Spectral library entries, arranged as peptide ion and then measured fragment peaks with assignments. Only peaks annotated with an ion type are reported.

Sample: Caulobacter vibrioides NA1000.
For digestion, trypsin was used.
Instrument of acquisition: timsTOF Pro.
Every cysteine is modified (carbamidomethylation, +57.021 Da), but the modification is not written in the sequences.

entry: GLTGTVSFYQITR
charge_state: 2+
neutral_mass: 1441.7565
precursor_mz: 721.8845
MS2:
(389.249 104) y3, (412.216 114) b5-H2O, (430.234 61) b5,
(499.295 73) y4-H2O, (511.285 288) b6-H2O, (517.308 157) y4,
(627.834 89) y11-H2O++, (628.328 90) y11-NH3++, (680.368 341) y5,
(763.398 68) b8, (827.440 318) y6, (914.475 1000) y7,
(1013.531 206) y8, (1272.652 88) y11
Probability: 99%

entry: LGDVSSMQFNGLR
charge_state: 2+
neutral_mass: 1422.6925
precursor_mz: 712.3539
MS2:
(286.136 333) b3, (357.211 125) a4, (385.205 170) b4,
(459.267 298) y4, (472.239 175) b5, (559.271 80) b6,
(606.345 147) y5, (734.389 498) y6, (865.435 193) y7,
(952.465 424) y8, (1039.494 1000) y9, (1253.605 78) y11,
(1423.698 633) precursor
Probability: 99%